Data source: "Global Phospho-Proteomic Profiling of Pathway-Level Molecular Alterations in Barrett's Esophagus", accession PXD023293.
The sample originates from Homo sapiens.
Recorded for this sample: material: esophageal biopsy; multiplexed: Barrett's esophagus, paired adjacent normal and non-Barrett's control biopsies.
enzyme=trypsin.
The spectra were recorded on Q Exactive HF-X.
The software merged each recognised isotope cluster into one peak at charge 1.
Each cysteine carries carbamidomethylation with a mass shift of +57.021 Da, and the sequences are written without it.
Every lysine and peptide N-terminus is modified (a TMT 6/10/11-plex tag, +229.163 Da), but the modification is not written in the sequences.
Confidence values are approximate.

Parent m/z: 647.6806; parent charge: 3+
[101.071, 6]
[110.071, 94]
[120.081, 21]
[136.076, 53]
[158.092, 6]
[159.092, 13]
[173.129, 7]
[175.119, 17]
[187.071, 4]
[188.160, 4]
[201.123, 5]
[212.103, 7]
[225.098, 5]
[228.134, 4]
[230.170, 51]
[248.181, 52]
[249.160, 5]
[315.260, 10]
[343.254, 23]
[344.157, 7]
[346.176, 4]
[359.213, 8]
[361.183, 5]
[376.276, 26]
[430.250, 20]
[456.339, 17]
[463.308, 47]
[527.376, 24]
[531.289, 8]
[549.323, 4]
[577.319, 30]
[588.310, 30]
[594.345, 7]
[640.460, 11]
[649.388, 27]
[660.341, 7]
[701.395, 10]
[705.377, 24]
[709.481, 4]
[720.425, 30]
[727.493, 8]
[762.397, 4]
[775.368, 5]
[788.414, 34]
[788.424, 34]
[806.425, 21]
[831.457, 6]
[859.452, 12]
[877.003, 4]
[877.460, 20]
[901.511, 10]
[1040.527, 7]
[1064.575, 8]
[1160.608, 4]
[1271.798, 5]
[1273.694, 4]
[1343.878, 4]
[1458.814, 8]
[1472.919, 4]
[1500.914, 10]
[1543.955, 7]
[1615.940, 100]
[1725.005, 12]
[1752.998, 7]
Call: EAFQTAYLSLGGLGER 99%
Modifications: only the fixed ones; Monoisotopic mass: 1940.0206 Da; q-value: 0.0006; Organism: Homo sapiens; Precursor neutral mass: 1940.020 Da; Stretches of unproven order: G12-L13, G14-E15
Assignments:
* 101.07 = immonium Q
* 120.08 = immonium F
* 136.08 = immonium Y
* 158.09 = y1-NH3
* 175.12 = y1
* 228.13 = int LGG
* 230.17 = cleaved tag
* 344.16 = y3-NH3
* 359.21 = b1
* 361.18 = y3
* 430.25 = b2
* 531.29 = y5
* 549.32 = a3
* 577.32 = b3
* 588.31 = y6
* 701.40 = y7
* 705.38 = b4
* 788.41 = b5-H2O
* 788.42 = y8
* 806.43 = b5
* 859.45 = b6-H2O
* 877.46 = b6
* 901.51 = y9
* 1040.53 = b7
* 1064.58 = y10